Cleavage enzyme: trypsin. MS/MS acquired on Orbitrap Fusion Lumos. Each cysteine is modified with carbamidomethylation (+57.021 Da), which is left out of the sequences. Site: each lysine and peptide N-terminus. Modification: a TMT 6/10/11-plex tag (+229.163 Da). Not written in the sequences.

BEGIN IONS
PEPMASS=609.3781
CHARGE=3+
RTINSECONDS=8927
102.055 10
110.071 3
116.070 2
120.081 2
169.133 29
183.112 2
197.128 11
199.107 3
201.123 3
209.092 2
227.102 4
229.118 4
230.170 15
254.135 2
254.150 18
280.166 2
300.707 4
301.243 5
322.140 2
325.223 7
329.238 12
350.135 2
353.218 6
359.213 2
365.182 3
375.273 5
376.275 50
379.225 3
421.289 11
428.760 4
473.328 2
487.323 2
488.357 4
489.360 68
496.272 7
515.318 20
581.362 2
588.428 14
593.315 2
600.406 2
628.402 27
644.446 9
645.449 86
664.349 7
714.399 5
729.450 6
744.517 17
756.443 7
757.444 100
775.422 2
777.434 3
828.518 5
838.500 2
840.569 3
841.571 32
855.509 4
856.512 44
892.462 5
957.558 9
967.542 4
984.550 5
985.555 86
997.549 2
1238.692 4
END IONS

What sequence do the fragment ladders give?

A neutral mass of 1825.112 Da follows from the precursor at m/z 609.3781 with charge 3+.

Starting from water plus a proton (19.018), the y series reads from the C-terminus:
y1 376.275: +357.257 = K(+229.16)
y2 489.360: +113.085 = L/I
y3 588.428: +99.068 = V
y4 645.449: +57.021 = G
y5 744.517: +99.068 = V
y6 841.571: +97.054 = P
Beyond the last y ion, up to the whole peptide (MH+): 984.55 = unidentified residues

The b series is read from the N-terminus and starts from a proton (1.007):
b1 329.238: +328.231 = V with the terminal +229.16
b2 515.318: +186.080 = W
b3 628.402: +113.084 = L/I
b4 757.444: +129.042 = E
b5 856.512: +99.068 = V
b6 985.555: +129.043 = E
b? 1238.692: +253.137 = a gap (could be P + R, in either order)
Spacing between the final b ion and MH+ minus water: 569.42 = unidentified residues

Peptide: VWLEVEPVGVLK | calculated mass: 1825.112 Da. These steps cannot tell L from I.

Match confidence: firm
Assigned peaks:
b4 757.444
y4 645.449
b6 985.555
y2 489.360
y1 376.275
b5 856.512
y6 841.571
int PV-CO 169.133
b3 628.402
b2 515.318
int PVG 254.150
y5 744.517
intact tag 230.170
y3 588.428
b1 329.238
y6^2+ 421.289
int PV 197.128
immonium E 102.055
a6 957.558
a4 729.450
int PVGV 353.218
a1 301.243
a5 828.518
b6-H2O 967.542
int EP 227.102
int EV 229.118
b9 1238.692
int EV-CO 201.123
int EP-CO 199.107
b5-H2O 838.500
a3 600.406
a2 487.323
int EP-H2O 209.092